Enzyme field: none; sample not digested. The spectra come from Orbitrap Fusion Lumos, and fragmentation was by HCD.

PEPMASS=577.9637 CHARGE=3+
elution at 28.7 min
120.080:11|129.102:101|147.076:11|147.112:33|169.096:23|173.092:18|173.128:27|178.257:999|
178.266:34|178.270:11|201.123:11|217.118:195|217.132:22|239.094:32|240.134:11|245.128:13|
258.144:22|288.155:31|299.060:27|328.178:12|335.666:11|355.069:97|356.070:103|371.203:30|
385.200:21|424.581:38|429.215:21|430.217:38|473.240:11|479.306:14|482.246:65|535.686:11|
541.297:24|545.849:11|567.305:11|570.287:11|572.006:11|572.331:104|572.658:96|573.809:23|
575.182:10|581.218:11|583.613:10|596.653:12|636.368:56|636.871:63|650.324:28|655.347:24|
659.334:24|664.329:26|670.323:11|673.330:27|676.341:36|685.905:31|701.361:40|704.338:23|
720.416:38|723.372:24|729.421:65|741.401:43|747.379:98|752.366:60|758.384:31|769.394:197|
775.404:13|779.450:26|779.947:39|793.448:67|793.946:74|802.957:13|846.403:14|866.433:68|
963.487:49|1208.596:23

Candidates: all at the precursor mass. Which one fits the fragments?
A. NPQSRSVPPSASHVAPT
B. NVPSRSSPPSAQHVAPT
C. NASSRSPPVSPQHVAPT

NPQSRSVPPSASHVAPT (A).

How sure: firm
Annotated peaks: 769.394 [b7] | 217.118 [y2] | 866.433 [b8] | 482.246 [b9^2] | 752.366 [b7-NH3] | 963.487 [b9] | 741.401 [a7] | 288.155 [y3] | 758.384 [b15^2] | 673.330 [b13^2] | 655.347 [internal PQSRSV] | 1208.596 [b12] | 385.200 [b7^2] | 670.323 [b6] | 473.240 [b9-H2O^2] | 335.666 [b6^2]